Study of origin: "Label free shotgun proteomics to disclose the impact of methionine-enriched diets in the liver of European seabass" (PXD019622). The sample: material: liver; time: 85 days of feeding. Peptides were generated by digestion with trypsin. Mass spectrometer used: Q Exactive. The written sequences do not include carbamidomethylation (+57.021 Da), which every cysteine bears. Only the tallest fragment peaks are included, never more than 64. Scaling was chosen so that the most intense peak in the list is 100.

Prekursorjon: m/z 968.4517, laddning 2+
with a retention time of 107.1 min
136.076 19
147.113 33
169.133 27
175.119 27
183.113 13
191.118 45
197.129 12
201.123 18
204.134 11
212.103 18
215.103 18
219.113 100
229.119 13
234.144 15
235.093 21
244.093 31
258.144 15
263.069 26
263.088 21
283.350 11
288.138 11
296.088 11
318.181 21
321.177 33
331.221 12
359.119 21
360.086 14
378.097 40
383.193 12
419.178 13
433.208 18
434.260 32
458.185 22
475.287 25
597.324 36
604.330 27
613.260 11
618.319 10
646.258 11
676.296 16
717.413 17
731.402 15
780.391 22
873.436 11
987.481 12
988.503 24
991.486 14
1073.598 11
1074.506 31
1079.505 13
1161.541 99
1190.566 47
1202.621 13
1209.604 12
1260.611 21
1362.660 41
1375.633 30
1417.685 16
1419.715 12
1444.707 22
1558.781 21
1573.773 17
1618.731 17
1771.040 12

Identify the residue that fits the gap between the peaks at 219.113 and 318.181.
Gap 99.068: valine (V), residue mass 99.068.

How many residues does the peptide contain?
Its length is 17 residues.

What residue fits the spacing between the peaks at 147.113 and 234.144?
The gap is 87.031, which matches serine (S), residue mass 87.032.

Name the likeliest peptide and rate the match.
FAVDQDVSSNFEYLSSK
Est. probability: 99%

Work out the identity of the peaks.
136.076 -> Y immonium; 147.113 -> y(1); 183.113 -> internal-LS-H2O; 191.118 -> a(2); 201.123 -> internal-LS; 215.103 -> internal-VD; 219.113 -> b(2); 234.144 -> y(2); 244.093 -> internal-DQ; 318.181 -> b(3); 321.177 -> y(3); 359.119 -> internal-DQD; 433.208 -> b(4); 434.260 -> y(4); 458.185 -> internal-VDQD; 597.324 -> y(5); 676.296 -> b(6); 873.436 -> y(7); 987.481 -> y(8); 1074.506 -> y(9); 1161.541 -> y(10); 1260.611 -> y(11); 1375.633 -> y(12); 1618.731 -> y(14)

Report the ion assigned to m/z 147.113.
The ion y(1) gives the peak at m/z 147.113; it corresponds to the last residue (K), charge 1+.

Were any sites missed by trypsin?
Zero missed sites.

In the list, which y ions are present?
y1, y2, y3, y4, y5, y7, y8, y9, y10, y11, y12 and y14.

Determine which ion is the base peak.
It is b(2) at m/z 219.113: the first 2 residues (FA), charge 1+.